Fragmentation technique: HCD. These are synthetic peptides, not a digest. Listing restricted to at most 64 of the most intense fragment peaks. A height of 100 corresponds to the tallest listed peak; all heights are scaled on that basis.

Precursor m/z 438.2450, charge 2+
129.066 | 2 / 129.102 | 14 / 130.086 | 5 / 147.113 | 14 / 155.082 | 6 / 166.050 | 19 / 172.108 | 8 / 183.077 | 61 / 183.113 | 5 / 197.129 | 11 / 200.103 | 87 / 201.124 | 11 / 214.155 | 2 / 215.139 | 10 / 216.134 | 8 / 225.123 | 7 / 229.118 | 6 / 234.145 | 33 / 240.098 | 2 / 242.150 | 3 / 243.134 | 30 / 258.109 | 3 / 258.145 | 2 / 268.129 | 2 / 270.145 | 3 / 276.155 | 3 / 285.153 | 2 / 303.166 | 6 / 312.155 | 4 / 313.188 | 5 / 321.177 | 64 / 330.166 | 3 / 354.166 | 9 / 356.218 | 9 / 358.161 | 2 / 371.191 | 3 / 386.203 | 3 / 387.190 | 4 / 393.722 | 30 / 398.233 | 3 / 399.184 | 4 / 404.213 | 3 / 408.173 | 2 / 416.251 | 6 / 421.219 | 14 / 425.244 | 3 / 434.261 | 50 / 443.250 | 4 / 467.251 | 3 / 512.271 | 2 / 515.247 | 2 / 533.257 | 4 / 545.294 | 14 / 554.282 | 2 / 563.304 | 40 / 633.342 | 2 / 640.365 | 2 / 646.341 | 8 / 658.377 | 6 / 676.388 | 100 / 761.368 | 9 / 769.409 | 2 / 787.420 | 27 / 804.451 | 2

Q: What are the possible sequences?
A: AQLELSSK - high

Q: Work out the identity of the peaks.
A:
676.388 → y6
200.103 → b2
321.177 → y3
183.077 → b2-NH3
434.261 → y4
563.304 → y5
234.145 → y2
243.134 → int LE
393.722 → y7-H2O²⁺
787.420 → y7-NH3
129.102 → y1-H2O
147.113 → y1
545.294 → y5-H2O
201.124 → int LS
215.139 → int LE-CO
356.218 → int LEL
172.108 → a2
216.134 → y2-H2O
225.123 → int LE-H2O
416.251 → y4-H2O
658.377 → y6-H2O
303.166 → y3-H2O
130.086 → y1-NH3
183.113 → int LS-H2O
313.188 → b3
312.155 → int ELS-H2O
443.250 → int LELS
330.166 → int ELS
371.191 → int QLE
242.150 → int QL
214.155 → int QL-CO
804.451 → y7